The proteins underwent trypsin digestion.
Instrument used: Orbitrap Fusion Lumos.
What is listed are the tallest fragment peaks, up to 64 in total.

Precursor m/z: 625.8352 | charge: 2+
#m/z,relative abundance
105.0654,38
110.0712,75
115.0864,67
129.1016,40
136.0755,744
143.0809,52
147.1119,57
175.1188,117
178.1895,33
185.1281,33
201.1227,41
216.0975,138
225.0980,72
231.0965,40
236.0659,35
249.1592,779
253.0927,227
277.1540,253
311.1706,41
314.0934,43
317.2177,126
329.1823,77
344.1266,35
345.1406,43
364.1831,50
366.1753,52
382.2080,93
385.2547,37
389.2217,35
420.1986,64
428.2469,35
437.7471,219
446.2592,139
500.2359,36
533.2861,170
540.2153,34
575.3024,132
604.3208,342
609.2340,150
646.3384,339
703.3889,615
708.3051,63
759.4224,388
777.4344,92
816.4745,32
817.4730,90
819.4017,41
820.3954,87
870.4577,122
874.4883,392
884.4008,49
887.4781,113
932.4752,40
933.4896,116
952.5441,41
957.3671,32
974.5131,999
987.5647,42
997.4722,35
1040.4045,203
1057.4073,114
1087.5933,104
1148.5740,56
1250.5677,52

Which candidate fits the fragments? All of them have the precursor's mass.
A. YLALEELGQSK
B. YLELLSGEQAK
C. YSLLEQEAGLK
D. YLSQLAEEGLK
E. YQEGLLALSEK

D, that is, YLSQLAEEGLK. Looking at matched b and y ions, we get 4 for A, 4 for B, 5 for C, 11 for D and 2 for E.

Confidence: secure
Interpreted peaks:
  129.1016 y1-H2O
  136.0755 immonium Y
  147.1119 y1
  185.1281 int(LA)
  201.1227 int(LS)
  216.0975 int(SQ)
  249.1592 a2
  277.1540 b2
  311.1706 int(LSQ-H2O)
  317.2177 y3
  329.1823 int(LSQ)
  364.1831 b3
  428.2469 y4-H2O
  446.2592 y4
  575.3024 y5
  646.3384 y6
  759.4224 y7
  870.4577 y8-NH3
  887.4781 y8
  974.5131 y9
  1087.5933 y10